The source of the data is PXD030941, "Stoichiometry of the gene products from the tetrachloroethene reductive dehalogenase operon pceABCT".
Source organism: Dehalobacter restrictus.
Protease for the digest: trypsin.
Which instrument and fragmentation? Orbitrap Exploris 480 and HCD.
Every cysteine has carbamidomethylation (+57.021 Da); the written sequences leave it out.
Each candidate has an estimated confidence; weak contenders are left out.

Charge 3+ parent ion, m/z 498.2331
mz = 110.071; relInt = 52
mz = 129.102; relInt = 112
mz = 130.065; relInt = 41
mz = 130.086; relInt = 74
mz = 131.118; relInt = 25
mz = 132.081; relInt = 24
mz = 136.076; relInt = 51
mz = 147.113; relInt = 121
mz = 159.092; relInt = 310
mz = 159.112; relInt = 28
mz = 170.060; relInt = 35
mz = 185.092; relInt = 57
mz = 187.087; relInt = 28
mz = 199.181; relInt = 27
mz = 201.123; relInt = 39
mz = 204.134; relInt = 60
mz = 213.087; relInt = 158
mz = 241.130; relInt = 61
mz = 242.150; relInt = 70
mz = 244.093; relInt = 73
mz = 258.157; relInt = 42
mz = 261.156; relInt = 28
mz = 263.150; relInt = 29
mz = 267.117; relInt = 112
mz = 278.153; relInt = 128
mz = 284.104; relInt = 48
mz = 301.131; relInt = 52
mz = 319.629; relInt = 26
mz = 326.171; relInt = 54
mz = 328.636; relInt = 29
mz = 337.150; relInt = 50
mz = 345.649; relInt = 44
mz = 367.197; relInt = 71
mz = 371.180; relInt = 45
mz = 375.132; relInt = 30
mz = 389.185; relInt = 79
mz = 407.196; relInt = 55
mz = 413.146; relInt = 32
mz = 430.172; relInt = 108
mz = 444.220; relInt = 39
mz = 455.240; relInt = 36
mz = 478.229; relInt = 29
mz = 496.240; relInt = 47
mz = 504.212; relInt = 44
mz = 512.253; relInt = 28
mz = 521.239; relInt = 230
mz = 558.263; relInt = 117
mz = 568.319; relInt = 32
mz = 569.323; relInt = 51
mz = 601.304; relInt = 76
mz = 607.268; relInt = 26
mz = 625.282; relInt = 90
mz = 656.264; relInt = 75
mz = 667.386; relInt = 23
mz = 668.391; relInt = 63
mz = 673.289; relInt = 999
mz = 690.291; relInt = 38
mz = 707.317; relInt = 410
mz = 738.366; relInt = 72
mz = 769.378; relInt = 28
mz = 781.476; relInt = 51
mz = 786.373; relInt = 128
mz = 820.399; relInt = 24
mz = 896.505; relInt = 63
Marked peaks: y1 +K (147.113) | y2 +M (278.153) | y3 +E (407.196) | y4 +N (521.239) | y5 +W (707.317) | y6 +L (820.399) | b2 +TR (258.157) | b4 +EG (444.220) | b5 +N (558.263) | b6 +D (673.289) | b6 2+ (337.150) | b7 +L (786.373) | y1-H2O (129.102) | y1-NH3 (130.086) | y3-H2O (389.185) | y4-NH3 (504.212) | y5-NH3 (690.291) | y5-NH3 2+ (345.649) | b2-NH3 (241.130) | b6-NH3 (656.264) | b6-NH3 2+ (328.636) | NE internal (244.093) | WN internal (301.131) | NEM internal (375.132) | WNE internal (430.172) | W immonium (159.092)
Possible peptides:
* TREGNDLWNEMK [99%]
Formula: C62H97N19O22S | Calculated mass: 1491.6776 Da | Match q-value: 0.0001 | Source protein: ATP synthase subunit beta (atpD, A0A857DMA9)